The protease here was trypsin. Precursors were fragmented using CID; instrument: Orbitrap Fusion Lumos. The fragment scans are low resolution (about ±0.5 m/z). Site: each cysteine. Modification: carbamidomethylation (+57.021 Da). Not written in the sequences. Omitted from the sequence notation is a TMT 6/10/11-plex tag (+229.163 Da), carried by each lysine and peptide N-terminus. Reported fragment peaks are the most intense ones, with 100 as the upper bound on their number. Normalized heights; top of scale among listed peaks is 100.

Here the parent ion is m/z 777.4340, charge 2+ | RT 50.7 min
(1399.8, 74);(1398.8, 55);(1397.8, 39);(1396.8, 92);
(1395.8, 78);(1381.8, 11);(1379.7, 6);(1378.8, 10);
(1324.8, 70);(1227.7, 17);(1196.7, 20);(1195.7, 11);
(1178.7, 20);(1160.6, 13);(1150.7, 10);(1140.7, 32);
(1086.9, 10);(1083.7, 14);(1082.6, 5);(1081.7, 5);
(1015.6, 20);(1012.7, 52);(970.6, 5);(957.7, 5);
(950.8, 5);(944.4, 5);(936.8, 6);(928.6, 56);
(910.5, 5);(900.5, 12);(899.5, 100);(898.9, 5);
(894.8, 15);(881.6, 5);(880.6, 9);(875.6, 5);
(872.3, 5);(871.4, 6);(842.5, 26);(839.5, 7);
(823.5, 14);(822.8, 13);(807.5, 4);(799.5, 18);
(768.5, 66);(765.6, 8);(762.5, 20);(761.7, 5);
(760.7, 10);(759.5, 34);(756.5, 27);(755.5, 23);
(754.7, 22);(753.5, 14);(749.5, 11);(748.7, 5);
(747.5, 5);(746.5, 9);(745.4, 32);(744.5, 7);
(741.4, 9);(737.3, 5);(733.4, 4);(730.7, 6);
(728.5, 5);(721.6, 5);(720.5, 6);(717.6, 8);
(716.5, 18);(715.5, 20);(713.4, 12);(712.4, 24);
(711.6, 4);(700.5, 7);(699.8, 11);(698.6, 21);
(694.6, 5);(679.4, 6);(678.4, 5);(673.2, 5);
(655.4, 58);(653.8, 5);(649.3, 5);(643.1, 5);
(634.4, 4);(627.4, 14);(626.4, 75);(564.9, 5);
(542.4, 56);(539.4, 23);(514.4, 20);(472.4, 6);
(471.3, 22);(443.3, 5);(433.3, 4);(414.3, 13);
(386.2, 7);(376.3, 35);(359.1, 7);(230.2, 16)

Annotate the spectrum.
376.3 is y1 +K, 539.4 is y2 +Y, 626.4 is y3 +S, 755.5 is y4 +E, 842.5 is y5 +S, 899.5 is y6 +G, 1012.7 is y7 +L, 1083.7 is y8 +A, 1140.7 is y9 +G, 1227.7 is y10 +S, 414.3 is b2 +PS, 471.3 is b3 +G, 542.4 is b4 +A, 655.4 is b5 +L, 712.4 is b6 +G, 799.5 is b7 +S, 928.6 is b8 +E, 1015.6 is b9 +S, 1178.7 is b10 +Y, 694.6 is b6-18, 910.5 is b8-18, 1160.6 is b10-18, 386.2 is a2, 443.3 is a3, 514.4 is a4, 1150.7 is a10, 768.5 is p-18^2, 472.4 is b3+i, 627.4 is y3+i, 713.4 is b6+i, 900.5 is y6+i

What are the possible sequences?
PSGALGSESYK, high

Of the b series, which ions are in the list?
b2, b3, b4, b5, b6, b7, b8, b9 and b10.

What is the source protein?
Histone-lysine N-methyltransferase EHMT1 (EHMT1, Q9H9B1), residues 452 to 462.

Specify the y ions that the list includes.
y1, y2, y3, y4, y5, y6, y7, y8, y9 and y10.